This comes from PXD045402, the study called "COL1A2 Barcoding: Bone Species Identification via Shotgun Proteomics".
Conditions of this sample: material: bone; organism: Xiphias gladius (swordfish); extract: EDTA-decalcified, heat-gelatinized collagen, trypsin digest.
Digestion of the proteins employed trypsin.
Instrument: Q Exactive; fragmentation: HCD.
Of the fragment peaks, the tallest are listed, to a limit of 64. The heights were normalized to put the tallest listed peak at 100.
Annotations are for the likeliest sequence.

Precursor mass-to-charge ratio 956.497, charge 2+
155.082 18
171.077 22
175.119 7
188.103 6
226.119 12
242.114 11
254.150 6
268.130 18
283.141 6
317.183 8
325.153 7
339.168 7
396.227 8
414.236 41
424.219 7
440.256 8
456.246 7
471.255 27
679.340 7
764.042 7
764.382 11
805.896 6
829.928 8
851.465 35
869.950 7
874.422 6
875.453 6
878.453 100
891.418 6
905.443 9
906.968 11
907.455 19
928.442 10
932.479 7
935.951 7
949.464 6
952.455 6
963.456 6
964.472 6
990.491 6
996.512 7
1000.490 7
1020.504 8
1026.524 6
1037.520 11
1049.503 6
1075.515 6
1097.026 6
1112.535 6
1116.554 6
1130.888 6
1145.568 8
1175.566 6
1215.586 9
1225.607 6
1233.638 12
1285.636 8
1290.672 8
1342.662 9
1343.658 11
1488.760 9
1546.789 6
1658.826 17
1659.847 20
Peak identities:
- 317.183: y3
- 414.236: y4
- 471.255: y5
- 851.465: y9
- 1037.520: y11
- 1233.638: y13
- 1290.672: y14
- 1488.760: y16
- 1658.826: y18
- 829.928: y18^2
- 878.453: y19^2
- 906.968: y20^2
- 254.150: b3
- 424.219: b5
- 679.340: b8
- 875.453: b10
- 932.479: b11
- 1020.504: y11-NH3
- 764.382: y17-H2O^2
- 869.950: y19-NH3^2
- 155.082: internal-GP
- 171.077: internal-P[+15.9949]G
- 268.130: internal-GPP[+15.9949]
- 325.153: internal-GPP[+15.9949]G
Best hit: VGPP[+15.9949]GPTGPVGEP[+15.9949]GPLGPP[+15.9949]GK (confidence 70%); or VGPP[+15.9949]GPTGPVGEPGP[+15.9949]LGPP[+15.9949]GK (confidence 5%)
Localization is not certain.
Precursor neutral mass: 1910.979 Da